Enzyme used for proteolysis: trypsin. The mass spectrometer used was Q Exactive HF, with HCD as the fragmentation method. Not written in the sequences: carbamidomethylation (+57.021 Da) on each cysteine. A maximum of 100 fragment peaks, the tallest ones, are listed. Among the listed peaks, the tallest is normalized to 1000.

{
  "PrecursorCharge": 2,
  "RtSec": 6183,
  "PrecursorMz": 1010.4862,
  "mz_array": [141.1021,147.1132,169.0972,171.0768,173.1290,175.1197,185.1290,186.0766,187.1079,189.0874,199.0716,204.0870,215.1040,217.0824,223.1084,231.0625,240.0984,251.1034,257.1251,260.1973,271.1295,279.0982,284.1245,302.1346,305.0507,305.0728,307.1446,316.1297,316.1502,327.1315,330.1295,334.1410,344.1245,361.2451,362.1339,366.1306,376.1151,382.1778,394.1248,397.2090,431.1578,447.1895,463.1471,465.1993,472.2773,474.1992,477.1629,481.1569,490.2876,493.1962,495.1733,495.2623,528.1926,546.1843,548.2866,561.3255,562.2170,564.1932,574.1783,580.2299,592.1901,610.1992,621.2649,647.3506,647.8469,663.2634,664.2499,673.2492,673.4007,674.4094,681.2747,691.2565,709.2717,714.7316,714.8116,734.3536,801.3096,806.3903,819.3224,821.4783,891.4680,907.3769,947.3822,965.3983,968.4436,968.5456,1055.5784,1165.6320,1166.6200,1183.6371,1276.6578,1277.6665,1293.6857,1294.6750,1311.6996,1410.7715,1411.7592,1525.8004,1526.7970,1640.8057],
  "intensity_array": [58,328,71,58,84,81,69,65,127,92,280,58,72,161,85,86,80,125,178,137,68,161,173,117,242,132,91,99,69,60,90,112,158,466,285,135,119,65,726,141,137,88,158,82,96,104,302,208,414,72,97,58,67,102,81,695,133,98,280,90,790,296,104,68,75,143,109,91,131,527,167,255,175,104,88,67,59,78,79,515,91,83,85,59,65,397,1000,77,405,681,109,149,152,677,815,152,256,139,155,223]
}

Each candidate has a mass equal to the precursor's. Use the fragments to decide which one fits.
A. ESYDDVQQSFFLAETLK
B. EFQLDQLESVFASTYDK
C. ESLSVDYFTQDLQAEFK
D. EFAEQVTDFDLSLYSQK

Candidate A: ESYDDVQQSFFLAETLK. b and y ion matches: 18 for A, 1 for B, 2 for C and 1 for D.

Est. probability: 0.99
Explained peaks:
147.1132 → y1
185.1290 → int(LA)
187.1079 → int(DV-CO)
189.0874 → a2
199.0716 → b2-H2O
215.1040 → int(DV)
217.0824 → b2
223.1084 → int(SY-CO)
231.0625 → int(DD)
251.1034 → int(SY)
257.1251 → int(QQ)
260.1973 → y2
279.0982 → int(YD)
284.1245 → int(AET-H2O)
302.1346 → int(AET)
330.1295 → int(DDV)
361.2451 → y3
362.1339 → b3-H2O
366.1306 → int(SYD)
382.1778 → int(SFF)
394.1248 → int(YDD)
472.2773 → y4-H2O
477.1629 → b4-H2O
481.1569 → int(SYDD)
490.2876 → y4
493.1962 → int(YDDV)
495.1733 → b4
495.2623 → int(SFFL)
561.3255 → y5
592.1901 → b5-H2O
610.1992 → b5
647.3506 → y11-H2O²⁺
647.8469 → y11-H2O²⁺ 13C
674.4094 → y6
681.2747 → a6
691.2565 → b6-H2O
709.2717 → b6
819.3224 → b7-H2O
821.4783 → y7
947.3822 → b8-H2O
968.5456 → y8
1055.5784 → y9
1165.6320 → y10-H2O
1166.6200 → y10-NH3
1183.6371 → y10
1293.6857 → y11-H2O
1294.6750 → y11-NH3
1311.6996 → y11
1410.7715 → y12
1525.8004 → y13
1526.7970 → y13 13C
1640.8057 → y14